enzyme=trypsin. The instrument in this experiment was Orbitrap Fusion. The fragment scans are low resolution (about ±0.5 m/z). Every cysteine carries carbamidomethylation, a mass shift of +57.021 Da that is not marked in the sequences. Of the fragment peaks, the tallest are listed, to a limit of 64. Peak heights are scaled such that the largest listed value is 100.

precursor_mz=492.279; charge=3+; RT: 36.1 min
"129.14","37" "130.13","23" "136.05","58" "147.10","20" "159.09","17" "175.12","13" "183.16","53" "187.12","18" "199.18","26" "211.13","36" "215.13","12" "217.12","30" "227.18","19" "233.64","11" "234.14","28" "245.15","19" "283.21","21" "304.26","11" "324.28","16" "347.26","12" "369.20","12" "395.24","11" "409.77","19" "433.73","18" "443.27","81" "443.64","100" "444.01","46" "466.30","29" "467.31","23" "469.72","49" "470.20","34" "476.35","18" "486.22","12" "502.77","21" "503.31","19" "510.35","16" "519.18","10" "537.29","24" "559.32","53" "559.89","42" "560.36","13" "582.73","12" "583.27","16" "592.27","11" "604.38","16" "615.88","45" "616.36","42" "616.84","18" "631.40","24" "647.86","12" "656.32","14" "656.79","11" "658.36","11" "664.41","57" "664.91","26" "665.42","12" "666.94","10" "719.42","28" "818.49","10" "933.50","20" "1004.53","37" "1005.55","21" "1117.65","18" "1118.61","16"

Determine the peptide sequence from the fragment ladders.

A neutral mass of 1473.815 Da follows from the precursor at m/z 492.279 with charge 3+.

With water plus a proton (19.018) as the starting point, the y ladder from the C-terminus reads:
y1 147.10: +128.08 = K/Q
y2 234.14: +87.04 = S
y3 347.26: +113.12 = L/I
y4 476.35: +129.09 = E
y5 604.38: +128.03 = K/Q
y6 719.42: +115.04 = D
y7 818.49: +99.07 = V
y8 933.50: +115.01 = D
y9 1004.53: +71.03 = A
y10 1117.65: +113.12 = L/I
Final y -> MH+: 357.17 = a gap of unknown composition

Combined: <357.17>LADVD(K/Q)ELS(K/Q). These steps give only the mass of each gap. L = Leu or Ile.

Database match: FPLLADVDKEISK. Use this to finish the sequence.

FPL weighs 357.205, for the gap of 357.17.
Whole peptide: calculated 1473.808 Da, measured 1473.815.

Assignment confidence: near certain, 99%
Annotated peaks: y1 147.10, y2 234.14, y3 347.26, y4 476.35, y5 604.38, y6 719.42, y7 818.49, y7++ 409.77, y8 933.50, y9 1004.53, y9++ 502.77, y10 1117.65, y10++ 559.32, y11++ 615.88, y12++ 664.41, y12+++ 443.64, b2 245.15, y1-H2O 129.14, b2-H2O 227.18, a2 217.12, y9 13C 1005.55, y10 13C 1118.61